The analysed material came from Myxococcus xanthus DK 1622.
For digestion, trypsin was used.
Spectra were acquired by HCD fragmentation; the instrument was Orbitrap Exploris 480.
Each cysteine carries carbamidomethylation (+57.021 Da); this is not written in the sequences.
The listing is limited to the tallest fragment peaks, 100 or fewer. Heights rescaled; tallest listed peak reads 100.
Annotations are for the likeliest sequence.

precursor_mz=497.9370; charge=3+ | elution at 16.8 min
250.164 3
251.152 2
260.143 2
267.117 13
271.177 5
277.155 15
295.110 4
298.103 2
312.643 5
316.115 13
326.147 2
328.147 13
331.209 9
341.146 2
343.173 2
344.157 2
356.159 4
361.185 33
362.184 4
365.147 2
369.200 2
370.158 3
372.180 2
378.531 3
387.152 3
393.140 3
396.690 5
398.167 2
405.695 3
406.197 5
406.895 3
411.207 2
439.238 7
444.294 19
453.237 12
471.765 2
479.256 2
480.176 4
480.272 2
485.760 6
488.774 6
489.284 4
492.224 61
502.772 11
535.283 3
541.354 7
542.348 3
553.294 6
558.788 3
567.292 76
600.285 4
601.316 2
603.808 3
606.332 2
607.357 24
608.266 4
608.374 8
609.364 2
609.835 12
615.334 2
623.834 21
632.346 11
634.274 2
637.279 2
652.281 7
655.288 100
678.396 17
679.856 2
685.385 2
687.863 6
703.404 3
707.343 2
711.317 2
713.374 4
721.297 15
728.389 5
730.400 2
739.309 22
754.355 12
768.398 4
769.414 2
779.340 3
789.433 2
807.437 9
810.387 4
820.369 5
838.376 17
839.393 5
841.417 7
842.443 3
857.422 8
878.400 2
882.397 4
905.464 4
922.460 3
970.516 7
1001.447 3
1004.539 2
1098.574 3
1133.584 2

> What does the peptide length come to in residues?
Its length is 12 residues.

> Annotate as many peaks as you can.
277.155 (b2 +YL); 406.197 (b3 +E); 768.398 (b6 +KPH); 905.464 (b7 +H); 453.237 (b7^2); 1004.539 (b8 +V); 502.772 (b8^2); 1133.584 (b9 +E); 567.292 (b9^2); 623.834 (b10^2 +I); 687.863 (b11^2 +Q); 372.180 (PHH internal); 713.374 (PHHVEI internal)

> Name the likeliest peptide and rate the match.
YLEKPHHVEIQV 0.99

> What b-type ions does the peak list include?
b2, b3, b6, b7, b8, b9, b10 and b11.

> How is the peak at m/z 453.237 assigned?
m/z 453.237 is b7^2: the first 7 residues (YLEKPHH), charge 2+.